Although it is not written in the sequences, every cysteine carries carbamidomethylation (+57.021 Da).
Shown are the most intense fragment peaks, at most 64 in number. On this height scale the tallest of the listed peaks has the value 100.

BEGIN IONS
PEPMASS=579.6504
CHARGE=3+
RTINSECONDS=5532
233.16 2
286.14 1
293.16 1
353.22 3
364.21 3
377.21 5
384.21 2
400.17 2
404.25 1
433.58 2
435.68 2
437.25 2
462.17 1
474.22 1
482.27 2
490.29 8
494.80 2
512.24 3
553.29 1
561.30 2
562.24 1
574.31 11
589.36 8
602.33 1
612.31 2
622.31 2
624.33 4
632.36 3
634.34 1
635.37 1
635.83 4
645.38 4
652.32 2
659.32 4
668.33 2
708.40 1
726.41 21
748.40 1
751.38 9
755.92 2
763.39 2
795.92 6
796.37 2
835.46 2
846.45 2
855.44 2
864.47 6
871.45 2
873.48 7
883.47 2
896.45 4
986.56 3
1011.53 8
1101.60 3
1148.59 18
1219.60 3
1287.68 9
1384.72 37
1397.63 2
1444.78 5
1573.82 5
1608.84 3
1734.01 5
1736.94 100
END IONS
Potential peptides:
1) [-17.0265]-QLKPWDLFHVLTEK [0.99]
Precursor error: -0.2 ppm
Bond coverage: 10 of 13
Observed mass: 1735.929 Da
Residues the ladder does not order: Q1-K3, T12-E13
Ions assigned:
1736.94 parent
1384.72 y11
726.41 y6
1148.59 b9
751.38 b6
1287.68 y10
490.29 y4
589.36 y5
1011.53 b8
873.48 y7
795.92 b13++
864.47 b7
1444.78 b12-NH3
1573.82 b13-NH3
377.21 y3
659.32 int(PWDLF)
635.83 y10-NH3++
624.33 b10++
986.56 y8
353.22 b3
1101.60 y9
437.25 y7++
846.45 b7-H2O
384.21 int(FHV)
748.40 y12-NH3++
708.40 y6-H2O

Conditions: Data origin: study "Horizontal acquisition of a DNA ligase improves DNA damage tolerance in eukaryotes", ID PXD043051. organism=Adineta vaga. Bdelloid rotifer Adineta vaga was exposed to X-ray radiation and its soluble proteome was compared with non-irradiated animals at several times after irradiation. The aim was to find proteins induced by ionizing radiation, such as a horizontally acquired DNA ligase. Sample details: material: whole animal soluble protein extract. The digesting enzyme was trypsin. Recorded on timsTOF Pro.